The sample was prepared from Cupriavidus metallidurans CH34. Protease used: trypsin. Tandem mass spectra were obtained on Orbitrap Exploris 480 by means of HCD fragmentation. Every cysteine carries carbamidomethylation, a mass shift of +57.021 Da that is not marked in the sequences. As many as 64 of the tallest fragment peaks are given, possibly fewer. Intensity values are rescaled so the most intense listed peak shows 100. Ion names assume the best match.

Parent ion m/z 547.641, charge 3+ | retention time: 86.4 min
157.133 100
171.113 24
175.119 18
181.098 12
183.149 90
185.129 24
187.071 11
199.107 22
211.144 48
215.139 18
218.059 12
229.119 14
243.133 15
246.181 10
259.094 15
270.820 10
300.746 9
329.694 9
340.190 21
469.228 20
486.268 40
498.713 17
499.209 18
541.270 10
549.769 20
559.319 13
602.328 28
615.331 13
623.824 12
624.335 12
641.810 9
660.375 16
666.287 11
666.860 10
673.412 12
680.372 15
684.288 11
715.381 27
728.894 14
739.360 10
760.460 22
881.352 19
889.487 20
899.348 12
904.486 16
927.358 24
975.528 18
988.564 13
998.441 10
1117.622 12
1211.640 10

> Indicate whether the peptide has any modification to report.
Modifications to report: none.

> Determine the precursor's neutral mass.
A neutral mass of 1639.901 Da follows from (m/z − 1.00728) × 3.

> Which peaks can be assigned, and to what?
y2 +VK 246.181, y6 673.412, y7 +S 760.460, y8 +E 889.487, y9 +V 988.564, y10 +E 1117.622, y10^2 559.319, y11^2 +E 623.824, y12^2 +L 680.372, y13^2 +P 728.894, b2 +AI 185.129, y9-17^2 486.268, a2 157.133, internal PLEE 469.228

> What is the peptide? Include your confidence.
1. AIPLEEVESAKDIVK, firm

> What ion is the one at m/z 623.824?
The peak at m/z 623.824 belongs to y11^2, i.e. the last 11 residues (EEVESAKDIVK), charge 2+.

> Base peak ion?
m/z 157.133 is a2: the first 2 residues (AI), charge 1+, minus CO.

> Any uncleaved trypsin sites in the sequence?
Missed after K11; count 1.